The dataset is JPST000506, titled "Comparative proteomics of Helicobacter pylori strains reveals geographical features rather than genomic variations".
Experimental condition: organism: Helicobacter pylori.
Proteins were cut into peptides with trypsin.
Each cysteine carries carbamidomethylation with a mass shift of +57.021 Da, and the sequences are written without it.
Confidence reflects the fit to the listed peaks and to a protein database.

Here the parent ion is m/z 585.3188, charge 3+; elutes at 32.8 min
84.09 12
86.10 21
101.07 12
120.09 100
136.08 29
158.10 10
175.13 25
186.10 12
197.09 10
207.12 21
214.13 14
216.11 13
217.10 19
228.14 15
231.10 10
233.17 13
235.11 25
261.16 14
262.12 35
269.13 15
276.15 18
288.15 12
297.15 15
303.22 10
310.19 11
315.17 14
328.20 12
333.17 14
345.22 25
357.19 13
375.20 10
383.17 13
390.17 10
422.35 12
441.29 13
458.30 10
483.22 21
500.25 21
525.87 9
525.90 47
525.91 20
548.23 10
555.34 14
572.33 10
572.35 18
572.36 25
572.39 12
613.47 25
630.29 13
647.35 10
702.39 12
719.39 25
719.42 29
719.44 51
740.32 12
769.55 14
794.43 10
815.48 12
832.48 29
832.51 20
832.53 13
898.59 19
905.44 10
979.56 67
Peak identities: 315.17: b3+, 345.22: y3+, 375.20: int. LFN, 458.30: y4+, 483.22: b5-NH3+, 500.25: b5+, 572.35: y5+, 630.29: b6-NH3+, 702.39: y6-NH3+, 719.42: y6+, 815.48: y7-NH3+, 832.51: y7+, 979.56: y8+
Call: VNTANFQFLFNLGLR 98%
Modifications: none
Formula: C82H124N22O21
Calculated mass: 1752.9311 Da
Share of listed intensity explained: 22%
Cleavages seen: 8 of 14
Residues the ladder does not order: V1-T3, A4-N5, F6-Q7, G13-R15